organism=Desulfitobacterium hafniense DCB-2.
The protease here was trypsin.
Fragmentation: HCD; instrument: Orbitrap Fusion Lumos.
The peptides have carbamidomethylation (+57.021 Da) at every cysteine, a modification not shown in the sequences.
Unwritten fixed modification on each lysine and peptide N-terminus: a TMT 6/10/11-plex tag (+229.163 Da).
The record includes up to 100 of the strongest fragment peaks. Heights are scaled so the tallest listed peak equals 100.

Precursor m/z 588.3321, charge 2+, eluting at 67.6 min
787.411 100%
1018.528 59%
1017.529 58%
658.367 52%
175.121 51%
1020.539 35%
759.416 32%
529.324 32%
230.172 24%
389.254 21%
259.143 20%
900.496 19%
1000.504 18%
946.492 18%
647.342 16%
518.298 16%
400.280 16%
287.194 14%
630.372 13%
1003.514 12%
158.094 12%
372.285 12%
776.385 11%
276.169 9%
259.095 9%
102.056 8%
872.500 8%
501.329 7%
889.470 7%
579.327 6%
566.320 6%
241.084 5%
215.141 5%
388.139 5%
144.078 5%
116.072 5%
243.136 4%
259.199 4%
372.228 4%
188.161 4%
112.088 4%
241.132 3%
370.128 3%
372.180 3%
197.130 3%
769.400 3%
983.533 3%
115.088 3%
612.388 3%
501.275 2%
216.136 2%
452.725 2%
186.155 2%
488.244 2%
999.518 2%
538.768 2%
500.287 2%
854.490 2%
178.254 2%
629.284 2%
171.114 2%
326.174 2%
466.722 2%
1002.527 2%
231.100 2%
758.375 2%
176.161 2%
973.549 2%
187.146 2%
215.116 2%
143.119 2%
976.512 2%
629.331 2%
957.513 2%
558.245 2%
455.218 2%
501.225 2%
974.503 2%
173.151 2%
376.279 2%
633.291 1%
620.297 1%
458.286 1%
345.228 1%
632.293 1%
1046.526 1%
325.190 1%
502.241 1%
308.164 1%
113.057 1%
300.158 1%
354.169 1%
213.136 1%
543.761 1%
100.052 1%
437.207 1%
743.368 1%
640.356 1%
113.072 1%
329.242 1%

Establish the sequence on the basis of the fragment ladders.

For precursor m/z 588.3321 and charge 2+: neutral mass 1174.650 Da.

From the C-terminus, the y series, with water plus one proton (19.018) as its origin:
y1 175.121: +156.103 = R
y2 276.169: +101.048 = T
y3 389.254: +113.085 = L/I
y4 518.298: +129.044 = E
y5 647.342: +129.044 = E
y6 776.385: +129.043 = E
y7 889.470: +113.085 = L/I
Going from the last y ion to the whole peptide (MH+): 286.19 = G with the terminal +229.16

b ions read from the N-terminal end; the starting point is a proton (1.007):
b1 287.194: +286.187 = G with the terminal +229.16
b2 400.280: +113.086 = L/I
b3 529.324: +129.044 = E
b4 658.367: +129.043 = E
b5 787.411: +129.044 = E
b6 900.496: +113.085 = L/I
From the last b ion to the whole peptide (MH+, less water): 257.15 = perhaps R + T (order unknown)

Peptide: GIEEEITR | calculated mass: 1174.640 Da. The mass differences alone cannot distinguish L from I.

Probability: 0.99
Marked peaks:
102.056: imm. E
112.088: imm. R-NH3
158.094: y1-NH3
175.121: y1
187.146: internal IT-CO
197.130: internal IT-H2O
215.141: internal IT
230.172: cleaved tag
231.100: internal EE-CO
241.084: internal EE-H2O
243.136: internal IE
259.095: internal EE
259.143: y2-NH3
259.199: a1
276.169: y2
287.194: b1
354.169: internal IEE-H2O
370.128: internal EEE-H2O
372.180: internal IEE
372.228: y3-NH3
372.285: a2
388.139: internal EEE
389.254: y3
400.280: b2
500.287: y4-H2O
501.225: internal IEEE
501.275: y4-NH3
501.329: a3
518.298: y4
529.324: b3
579.327: precursor-H2O 2+
629.331: y5-H2O
630.372: a4
640.356: b4-H2O
647.342: y5
658.367: b4
758.375: y6-H2O
759.416: a5
769.400: b5-H2O
776.385: y6
787.411: b5
872.500: a6
889.470: y7
900.496: b6
983.533: b7-H2O